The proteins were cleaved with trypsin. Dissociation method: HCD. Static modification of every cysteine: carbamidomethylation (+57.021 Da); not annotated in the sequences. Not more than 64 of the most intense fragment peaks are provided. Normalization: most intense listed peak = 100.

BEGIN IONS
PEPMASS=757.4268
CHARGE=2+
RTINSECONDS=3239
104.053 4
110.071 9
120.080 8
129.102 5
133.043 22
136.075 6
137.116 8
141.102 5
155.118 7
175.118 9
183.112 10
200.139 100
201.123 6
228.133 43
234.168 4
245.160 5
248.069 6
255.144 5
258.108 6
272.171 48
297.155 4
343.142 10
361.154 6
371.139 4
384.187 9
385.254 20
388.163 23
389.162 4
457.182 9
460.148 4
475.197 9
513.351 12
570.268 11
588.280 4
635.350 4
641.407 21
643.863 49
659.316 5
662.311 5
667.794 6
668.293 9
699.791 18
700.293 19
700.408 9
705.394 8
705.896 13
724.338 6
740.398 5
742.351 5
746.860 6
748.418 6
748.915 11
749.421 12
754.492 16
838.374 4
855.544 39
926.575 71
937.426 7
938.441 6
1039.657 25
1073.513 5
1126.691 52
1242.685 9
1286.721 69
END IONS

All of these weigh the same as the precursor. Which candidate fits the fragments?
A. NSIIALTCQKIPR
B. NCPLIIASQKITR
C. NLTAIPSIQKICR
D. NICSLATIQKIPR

Selected: D, NICSLATIQKIPR. Ion matches (b and y): 7 for A, 2 for B, 5 for C and 19 for D.

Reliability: almost certain
Interpreted peaks: y1 +R (175.118), y2 +P (272.171), y3 +I (385.254), y4 +K (513.351), y5 +Q (641.407), y6 +I (754.492), y7 +T (855.544), y8 +A (926.575), y9 +L (1039.657), y10 +S (1126.691), y11 +C (1286.721), y11(2+) (643.863), y12(2+) +I (700.408), b2 +NI (228.133), b3 +C (388.163), b4 +S (475.197), b5 +L (588.280), b6 +A (659.316), b11 (1242.685), y2-NH3 (255.144), y11-NH3(2+) (635.350), b3-NH3 (371.139), b4-H2O (457.182), b5-H2O (570.268), b7-H2O (742.351), a2 (200.139), precursor-H2O(2+) (748.418), precursor-NH3(2+) (748.915), int. SL-H2O (183.112), int. SL (201.123), int. CS (248.069), int. ICS-H2O (343.142), int. ICS (361.154), Imm-C(cam) (133.043), precursor-NH3(2+) M+1 (749.421)